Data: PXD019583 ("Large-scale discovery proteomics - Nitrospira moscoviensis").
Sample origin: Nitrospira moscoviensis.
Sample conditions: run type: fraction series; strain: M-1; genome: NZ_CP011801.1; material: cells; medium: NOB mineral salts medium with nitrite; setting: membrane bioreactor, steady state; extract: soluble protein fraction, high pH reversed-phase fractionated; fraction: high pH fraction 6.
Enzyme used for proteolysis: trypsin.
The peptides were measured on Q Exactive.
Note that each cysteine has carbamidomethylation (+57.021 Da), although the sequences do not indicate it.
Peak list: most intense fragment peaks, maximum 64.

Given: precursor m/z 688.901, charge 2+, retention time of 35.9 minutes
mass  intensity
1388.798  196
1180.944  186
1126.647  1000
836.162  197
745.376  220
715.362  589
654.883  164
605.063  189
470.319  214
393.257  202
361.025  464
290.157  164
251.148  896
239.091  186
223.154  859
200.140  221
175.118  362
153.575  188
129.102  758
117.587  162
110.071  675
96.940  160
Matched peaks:
- 175.118: y1 +R
- 715.362: y6
- 1126.647: y10
- 251.148: b2 +HL
- 290.157: b3-H2O
- 223.154: a2
- 110.071: H immonium
Possible sequences:
  HLGLLKPSLNER	90%
PTMs: none
Calculated mass: 1375.7936 Da
Share of listed intensity explained: 55%
Bond coverage: 3 of 11
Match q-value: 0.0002
Source protein: Rieske domain-containing protein (NITMOv2_1647, A0A088N9K0)
Residues: 87-98
Protein's organism: Nitrospira moscoviensis
Observed mass: 1375.787 Da